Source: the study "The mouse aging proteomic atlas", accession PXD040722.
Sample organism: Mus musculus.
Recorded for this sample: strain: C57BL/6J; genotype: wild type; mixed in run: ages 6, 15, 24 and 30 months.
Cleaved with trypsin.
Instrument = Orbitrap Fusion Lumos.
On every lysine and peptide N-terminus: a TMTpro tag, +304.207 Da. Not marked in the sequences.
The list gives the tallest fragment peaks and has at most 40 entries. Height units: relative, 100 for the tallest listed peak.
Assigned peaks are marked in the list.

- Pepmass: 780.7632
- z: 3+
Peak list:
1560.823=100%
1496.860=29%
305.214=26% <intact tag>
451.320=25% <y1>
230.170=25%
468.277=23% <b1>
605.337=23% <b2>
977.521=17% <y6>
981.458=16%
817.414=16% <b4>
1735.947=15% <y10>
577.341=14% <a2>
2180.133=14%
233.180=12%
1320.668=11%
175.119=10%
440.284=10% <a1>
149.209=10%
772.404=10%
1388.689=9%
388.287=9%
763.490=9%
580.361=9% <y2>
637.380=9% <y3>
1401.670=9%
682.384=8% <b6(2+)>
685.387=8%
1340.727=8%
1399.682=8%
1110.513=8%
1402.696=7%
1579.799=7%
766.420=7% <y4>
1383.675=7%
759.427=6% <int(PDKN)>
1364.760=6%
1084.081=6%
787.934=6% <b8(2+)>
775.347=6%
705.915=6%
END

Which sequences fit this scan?
YHPDKNPNEGEK (confidence 0.99)

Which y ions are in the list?
y1, y2, y3, y4, y6 and y10.

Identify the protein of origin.
DnaJ homolog subfamily A member 1 (Dnaja1, P63037), residues 33 to 44.

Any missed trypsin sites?
Missed sites: 1, after K5.

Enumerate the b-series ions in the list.
b1, b2, b4, b6 and b8.